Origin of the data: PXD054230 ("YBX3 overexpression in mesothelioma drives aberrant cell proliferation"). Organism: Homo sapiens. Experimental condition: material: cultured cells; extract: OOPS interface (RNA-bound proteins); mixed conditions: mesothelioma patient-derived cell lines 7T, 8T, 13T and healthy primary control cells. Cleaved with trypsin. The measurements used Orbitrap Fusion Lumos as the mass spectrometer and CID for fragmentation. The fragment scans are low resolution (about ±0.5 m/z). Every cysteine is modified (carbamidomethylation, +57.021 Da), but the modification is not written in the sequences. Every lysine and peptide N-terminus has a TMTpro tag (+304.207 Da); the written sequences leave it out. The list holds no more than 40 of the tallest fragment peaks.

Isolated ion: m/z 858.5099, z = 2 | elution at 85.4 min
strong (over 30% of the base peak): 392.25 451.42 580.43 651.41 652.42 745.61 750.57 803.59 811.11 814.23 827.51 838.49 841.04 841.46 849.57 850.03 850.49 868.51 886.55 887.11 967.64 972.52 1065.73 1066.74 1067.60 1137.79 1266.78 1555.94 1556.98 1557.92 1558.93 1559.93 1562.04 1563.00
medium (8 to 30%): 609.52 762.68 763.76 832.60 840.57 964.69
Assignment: DLLVQYATGK
Confidence: high
Mods: only the fixed ones; Formula: C66[13C]14H132N14[15N]4O22; Calculated monoisotopic mass: 1715.0115 Da; Explained intensity: 12%; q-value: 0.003; Measured neutral mass: 1715.005 Da; Order not fixed by the main ion series: D1-V4, Q5-A7, T8-G9
Fragment assignments: a1 = 392.25, y1 = 451.42, y3 = 609.52, b4 = 745.61, prec-H2O++ = 849.57